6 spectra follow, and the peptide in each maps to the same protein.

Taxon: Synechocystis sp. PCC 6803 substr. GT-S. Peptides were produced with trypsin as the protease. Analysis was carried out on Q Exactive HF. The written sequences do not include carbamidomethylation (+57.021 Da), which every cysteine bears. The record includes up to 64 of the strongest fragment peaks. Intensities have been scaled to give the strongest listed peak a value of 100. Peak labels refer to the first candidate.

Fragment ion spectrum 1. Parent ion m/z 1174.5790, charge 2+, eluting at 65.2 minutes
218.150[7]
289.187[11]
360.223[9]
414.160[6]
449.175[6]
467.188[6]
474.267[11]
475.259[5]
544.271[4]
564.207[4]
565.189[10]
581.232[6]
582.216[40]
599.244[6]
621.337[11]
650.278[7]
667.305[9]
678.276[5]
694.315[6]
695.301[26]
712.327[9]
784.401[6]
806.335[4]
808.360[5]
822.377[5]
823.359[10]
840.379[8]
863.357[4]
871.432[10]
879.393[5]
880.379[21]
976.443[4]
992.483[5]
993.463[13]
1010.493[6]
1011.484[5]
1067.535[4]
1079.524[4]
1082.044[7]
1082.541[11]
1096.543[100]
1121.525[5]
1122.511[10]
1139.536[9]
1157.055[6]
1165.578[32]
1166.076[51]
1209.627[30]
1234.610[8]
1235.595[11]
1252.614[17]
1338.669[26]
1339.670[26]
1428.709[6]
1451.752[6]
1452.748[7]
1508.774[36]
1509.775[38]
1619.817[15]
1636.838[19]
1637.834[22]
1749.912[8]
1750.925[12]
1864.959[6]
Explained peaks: 218.150 y2, 289.187 y3, 360.223 y4, 474.267 y5, 621.337 y6, 784.401 y7, 871.432 y8, 1096.543 y10, 1209.627 y11, 1338.669 y12, 1451.752 y13, 1508.774 y14, 1636.838 y15, 1749.912 y16, 1864.959 y17, 1082.044 y20(2+), 599.244 b6, 712.327 b7, 840.379 b8, 1010.493 b10, 1139.536 b11, 1252.614 b12, 1079.524 y10-NH3, 1619.817 y15-NH3, 467.188 b5-NH3, 581.232 b6-H2O, 582.216 b6-NH3, 694.315 b7-H2O, 695.301 b7-NH3, 822.377 b8-H2O, 823.359 b8-NH3, 879.393 b9-H2O, 880.379 b9-NH3, 992.483 b10-H2O, 993.463 b10-NH3, 1121.525 b11-H2O, 1122.511 b11-NH3, 1234.610 b12-H2O, 1235.595 b12-NH3, 1165.578 precursor-H2O(2+), 1166.076 precursor-NH3(2+), 414.160 internal PSND, 1082.541 y20(2+) 13C, 1339.670 y12 13C, 1452.748 y13 13C, 1509.775 y14 13C, 1637.834 y15 13C, 1750.925 y16 13C
Putative peptide: QGPSNDIQGLELPQSYFNAAAK - 99%

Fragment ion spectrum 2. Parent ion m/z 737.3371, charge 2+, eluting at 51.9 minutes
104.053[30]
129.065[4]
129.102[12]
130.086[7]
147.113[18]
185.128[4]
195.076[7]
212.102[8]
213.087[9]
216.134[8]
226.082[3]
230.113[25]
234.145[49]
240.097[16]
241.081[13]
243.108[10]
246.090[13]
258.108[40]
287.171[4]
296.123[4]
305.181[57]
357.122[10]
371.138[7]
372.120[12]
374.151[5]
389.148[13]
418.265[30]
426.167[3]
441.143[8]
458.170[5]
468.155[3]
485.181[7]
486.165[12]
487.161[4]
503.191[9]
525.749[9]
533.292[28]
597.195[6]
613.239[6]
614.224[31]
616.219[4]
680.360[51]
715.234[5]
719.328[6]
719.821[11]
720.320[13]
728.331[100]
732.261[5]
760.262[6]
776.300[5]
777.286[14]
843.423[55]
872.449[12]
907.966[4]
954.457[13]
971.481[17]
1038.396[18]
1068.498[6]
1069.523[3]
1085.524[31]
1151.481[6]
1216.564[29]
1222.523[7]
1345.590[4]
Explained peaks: 147.113 y1, 234.145 y2, 305.181 y3, 418.265 y4, 533.292 y5, 680.360 y6, 843.423 y7, 971.481 y8, 1085.524 y9, 1216.564 y10, 258.108 b2, 389.148 b3, 503.191 b4, 129.102 y1-H2O, 130.086 y1-NH3, 216.134 y2-H2O, 287.171 y3-H2O, 954.457 y8-NH3, 1068.498 y9-NH3, 240.097 b2-H2O, 241.081 b2-NH3, 371.138 b3-H2O, 372.120 b3-NH3, 485.181 b4-H2O, 486.165 b4-NH3, 613.239 b5-H2O, 614.224 b5-NH3, 776.300 b6-H2O, 777.286 b6-NH3, 1038.396 b8-H2O, 1151.481 b9-H2O, 1222.523 b10-H2O, 230.113 a2, 728.331 precursor-H2O(2+), 185.128 internal IA, 243.108 internal NQ, 246.090 internal MN, 374.151 internal MNQ, 426.167 internal YFD, 104.053 immonium M
Putative peptide: QEMNQYFDIASK - 99%

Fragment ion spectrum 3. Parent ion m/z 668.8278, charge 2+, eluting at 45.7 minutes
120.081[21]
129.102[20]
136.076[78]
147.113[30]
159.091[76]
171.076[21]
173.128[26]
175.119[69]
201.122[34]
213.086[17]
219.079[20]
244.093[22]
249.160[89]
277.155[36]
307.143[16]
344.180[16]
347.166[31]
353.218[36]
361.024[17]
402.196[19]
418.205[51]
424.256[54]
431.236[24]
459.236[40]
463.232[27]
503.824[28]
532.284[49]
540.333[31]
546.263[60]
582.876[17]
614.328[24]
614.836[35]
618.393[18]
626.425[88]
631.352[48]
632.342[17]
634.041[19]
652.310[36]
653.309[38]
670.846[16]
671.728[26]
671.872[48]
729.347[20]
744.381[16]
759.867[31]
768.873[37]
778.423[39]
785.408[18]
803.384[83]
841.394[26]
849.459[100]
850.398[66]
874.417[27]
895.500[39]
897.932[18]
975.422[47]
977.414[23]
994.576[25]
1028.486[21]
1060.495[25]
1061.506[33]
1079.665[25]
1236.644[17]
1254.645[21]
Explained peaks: 147.113 y1, 307.143 y2, 803.384 y6, 402.196 y6(2+), 874.417 y7, 1060.495 y8, 277.155 b2, 463.232 b3, 129.102 y1-H2O, 249.160 a2, 136.076 immonium Y, 159.091 immonium W
Putative peptide: LYWAPHYVCK - 99%

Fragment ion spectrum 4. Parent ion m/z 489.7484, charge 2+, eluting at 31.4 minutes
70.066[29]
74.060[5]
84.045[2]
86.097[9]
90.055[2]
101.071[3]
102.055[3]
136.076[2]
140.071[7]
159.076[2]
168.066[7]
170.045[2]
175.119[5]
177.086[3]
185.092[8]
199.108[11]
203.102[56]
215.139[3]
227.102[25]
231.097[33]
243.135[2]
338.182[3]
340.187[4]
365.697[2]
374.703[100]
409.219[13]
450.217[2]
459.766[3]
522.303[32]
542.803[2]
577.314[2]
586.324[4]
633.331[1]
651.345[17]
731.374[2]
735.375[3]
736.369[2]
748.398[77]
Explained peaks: 175.119 y1, 338.182 y2, 409.219 y3, 522.303 y4, 651.345 y5, 748.398 y6, 374.703 y6(2+), 231.097 b2, 633.331 y5-H2O, 731.374 y6-NH3, 365.697 y6-H2O(2+), 74.060 a1, 203.102 a2, 199.108 internal EP-CO, 215.139 internal EI-CO, 227.102 internal EP, 243.135 internal EI, 340.187 internal PEI, 70.066 immonium P, 84.045 immonium E-H2O, 86.097 immonium L/I, 102.055 immonium E, 136.076 immonium Y
Putative peptide: TEPEIAYR - 99%

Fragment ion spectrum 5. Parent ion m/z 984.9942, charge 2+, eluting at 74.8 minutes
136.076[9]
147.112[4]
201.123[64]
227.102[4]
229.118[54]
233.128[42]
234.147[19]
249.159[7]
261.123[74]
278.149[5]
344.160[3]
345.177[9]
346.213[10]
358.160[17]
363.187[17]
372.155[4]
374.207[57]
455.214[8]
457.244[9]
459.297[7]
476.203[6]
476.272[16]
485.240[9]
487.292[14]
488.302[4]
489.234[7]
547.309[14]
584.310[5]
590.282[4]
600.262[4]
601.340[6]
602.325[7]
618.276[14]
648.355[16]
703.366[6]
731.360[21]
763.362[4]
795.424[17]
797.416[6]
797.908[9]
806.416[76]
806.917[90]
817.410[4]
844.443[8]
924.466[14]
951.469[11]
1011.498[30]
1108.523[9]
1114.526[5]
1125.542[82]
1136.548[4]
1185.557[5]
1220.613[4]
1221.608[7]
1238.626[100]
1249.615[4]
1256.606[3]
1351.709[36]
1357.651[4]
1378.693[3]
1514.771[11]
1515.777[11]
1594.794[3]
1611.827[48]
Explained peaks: 147.112 y1, 234.147 y2, 363.187 y3, 476.272 y4, 547.309 y5, 648.355 y6, 795.424 y7, 924.466 y8, 1011.498 y9, 1125.542 y10, 1238.626 y11, 1351.709 y12, 1514.771 y13, 1611.827 y14, 806.416 y14(2+), 229.118 b2, 358.160 b3, 455.214 b4, 618.276 b5, 731.360 b6, 844.443 b7, 345.177 y3-H2O, 1108.523 y10-NH3, 1220.613 y11-H2O, 1221.608 y11-NH3, 1594.794 y14-NH3, 797.416 y14-H2O(2+), 797.908 y14-NH3(2+), 600.262 b5-H2O, 201.123 a2, 590.282 a5, 703.366 a6, 227.102 internal EP, 233.128 internal PY-CO, 261.123 internal PY, 374.207 internal PYI, 487.292 internal PYII, 136.076 immonium Y, 806.917 y14(2+) 13C, 1515.777 y13 13C
Putative peptide: DLEPYIINSEFTALESK - 99%

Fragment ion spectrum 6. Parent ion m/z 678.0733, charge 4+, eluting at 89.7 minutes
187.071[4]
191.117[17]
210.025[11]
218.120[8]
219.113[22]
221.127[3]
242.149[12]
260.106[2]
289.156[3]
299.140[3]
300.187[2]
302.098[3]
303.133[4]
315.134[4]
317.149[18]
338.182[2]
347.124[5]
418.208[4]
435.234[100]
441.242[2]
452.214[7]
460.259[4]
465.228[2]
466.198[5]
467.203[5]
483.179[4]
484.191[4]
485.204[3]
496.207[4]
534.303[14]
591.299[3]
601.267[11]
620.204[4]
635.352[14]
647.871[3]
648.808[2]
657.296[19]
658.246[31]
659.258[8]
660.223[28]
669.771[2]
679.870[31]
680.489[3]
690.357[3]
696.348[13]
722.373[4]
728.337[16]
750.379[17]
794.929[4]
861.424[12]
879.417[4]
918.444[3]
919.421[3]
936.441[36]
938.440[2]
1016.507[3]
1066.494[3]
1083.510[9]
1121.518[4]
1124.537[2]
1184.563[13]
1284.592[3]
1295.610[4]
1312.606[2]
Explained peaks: 338.182 y2, 435.234 y3, 218.120 y3(2+), 534.303 y4, 635.352 y5, 750.379 y6, 879.417 y7, 936.441 y8, 1083.510 y9, 1184.563 y10, 1312.606 y11, 219.113 b2, 460.259 b5, 591.299 b6, 690.357 b7, 861.424 b9, 1121.518 b11, 1284.592 b12, 418.208 y3-NH3, 918.444 y8-H2O, 919.421 y8-NH3, 1066.494 y9-NH3, 1295.610 y11-NH3, 191.117 a2, 187.071 internal GE, 242.149 internal LQ, 260.106 internal GAM, 302.098 internal GED
Putative peptide: AFIGAMVNGMEYLQTFGEDTVPYR - 99%

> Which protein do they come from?
Phycobiliprotein ApcE (apcE, Q55544).

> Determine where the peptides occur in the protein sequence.
QGPSNDIQGLELPQSYFNAAAK (242-263), LYWAPHYVCK (591-600), QEMNQYFDIASK (618-629), TEPEIAYR (702-709), DLEPYIINSEFTALESK (750-766), AFIGAMVNGMEYLQTFGEDTVPYR (833-856).

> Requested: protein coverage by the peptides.
Covered residues: 93/896 (10%).